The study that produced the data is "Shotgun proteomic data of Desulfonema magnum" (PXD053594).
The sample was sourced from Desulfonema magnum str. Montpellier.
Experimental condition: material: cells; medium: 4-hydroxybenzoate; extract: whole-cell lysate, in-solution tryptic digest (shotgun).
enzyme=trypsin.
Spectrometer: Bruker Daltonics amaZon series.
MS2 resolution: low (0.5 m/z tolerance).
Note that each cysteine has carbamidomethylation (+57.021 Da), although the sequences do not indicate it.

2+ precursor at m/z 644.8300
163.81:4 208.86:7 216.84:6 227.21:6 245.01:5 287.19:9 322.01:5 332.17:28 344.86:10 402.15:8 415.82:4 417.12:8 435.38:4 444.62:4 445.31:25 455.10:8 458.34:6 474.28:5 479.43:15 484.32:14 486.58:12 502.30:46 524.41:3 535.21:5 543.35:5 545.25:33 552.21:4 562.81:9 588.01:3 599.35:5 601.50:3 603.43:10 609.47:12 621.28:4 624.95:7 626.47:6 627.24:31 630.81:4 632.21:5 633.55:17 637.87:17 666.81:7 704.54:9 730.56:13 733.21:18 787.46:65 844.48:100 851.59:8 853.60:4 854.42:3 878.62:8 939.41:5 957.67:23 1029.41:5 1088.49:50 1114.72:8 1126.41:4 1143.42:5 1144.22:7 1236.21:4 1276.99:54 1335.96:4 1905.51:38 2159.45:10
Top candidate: TVMIGPSTPMVR - 99%
Formula: C55H97N15O16S2
Matched intensity: 49%
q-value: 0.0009
Species: Desulfonema magnum
Precursor neutral mass: 1287.645 Da
Ions assigned:
332.17	b3
445.31	b4
474.28	a5
479.43	y9++
484.32	b5-H2O or y4-H2O
502.30	y4 or b5
545.25	y10++
599.35	b6
603.43	y5
787.46	y7
844.48	y8
939.41	y9-H2O
957.67	y9
1088.49	y10
1114.72	b11